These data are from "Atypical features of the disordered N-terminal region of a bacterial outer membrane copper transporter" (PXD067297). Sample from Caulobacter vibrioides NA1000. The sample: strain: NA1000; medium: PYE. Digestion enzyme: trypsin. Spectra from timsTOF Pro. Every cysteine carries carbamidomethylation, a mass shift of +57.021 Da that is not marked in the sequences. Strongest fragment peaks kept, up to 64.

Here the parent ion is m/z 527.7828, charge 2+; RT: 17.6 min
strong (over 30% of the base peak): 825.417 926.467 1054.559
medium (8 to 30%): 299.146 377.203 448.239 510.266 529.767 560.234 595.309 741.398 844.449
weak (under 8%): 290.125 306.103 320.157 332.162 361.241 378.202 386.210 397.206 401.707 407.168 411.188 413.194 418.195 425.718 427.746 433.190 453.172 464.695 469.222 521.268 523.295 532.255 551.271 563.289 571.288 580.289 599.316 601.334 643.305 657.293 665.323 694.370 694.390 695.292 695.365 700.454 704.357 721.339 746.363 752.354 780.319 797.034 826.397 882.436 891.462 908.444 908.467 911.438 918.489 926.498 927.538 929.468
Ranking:
1. KTMVFATEK	very strong
Precursor mass error: -1.7 ppm
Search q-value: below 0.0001
Measured neutral mass: 1053.551 Da
Residues whose order the peaks leave open: T7-K9
Matched peaks:
- TMV internal, 332.16
- y3, 377.20
- y4, 448.24
- y5, 595.31
- y6, 694.37
- y7, 825.42
- y8, 926.47
- precursor, 1054.56